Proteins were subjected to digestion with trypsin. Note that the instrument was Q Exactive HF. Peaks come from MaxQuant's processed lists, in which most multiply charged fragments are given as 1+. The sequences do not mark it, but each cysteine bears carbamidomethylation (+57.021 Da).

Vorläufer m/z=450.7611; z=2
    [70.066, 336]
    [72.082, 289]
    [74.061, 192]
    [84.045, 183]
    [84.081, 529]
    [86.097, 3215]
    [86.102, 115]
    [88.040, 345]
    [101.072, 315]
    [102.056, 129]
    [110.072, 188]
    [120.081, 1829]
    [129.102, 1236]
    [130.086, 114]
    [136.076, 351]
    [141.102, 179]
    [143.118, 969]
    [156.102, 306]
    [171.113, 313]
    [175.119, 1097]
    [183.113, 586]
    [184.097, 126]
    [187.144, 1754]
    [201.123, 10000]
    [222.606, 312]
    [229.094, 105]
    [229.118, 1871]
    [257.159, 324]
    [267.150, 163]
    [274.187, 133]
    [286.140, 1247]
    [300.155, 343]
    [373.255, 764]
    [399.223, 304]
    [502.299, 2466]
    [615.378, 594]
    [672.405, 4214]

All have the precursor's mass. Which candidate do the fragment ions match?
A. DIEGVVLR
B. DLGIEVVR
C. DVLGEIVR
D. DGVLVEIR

Answer: B
For the b and y ions, the match counts are 3 for A, 9 for B, 2 for C and 1 for D.

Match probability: 99%
Peaks accounted for: 72.082 -> immonium V | 84.045 -> immonium E-H2O | 86.097 -> immonium L/I | 88.040 -> a1 | 102.056 -> immonium E | 143.118 -> int(LG-CO) | 171.113 -> int(LG) | 175.119 -> y1 | 201.123 -> a2 | 229.118 -> b2 | 257.159 -> y2-NH3 | 274.187 -> y2 | 286.140 -> b3 | 300.155 -> int(GIE) | 373.255 -> y3 | 399.223 -> b4 | 502.299 -> y4 | 615.378 -> y5 | 672.405 -> y6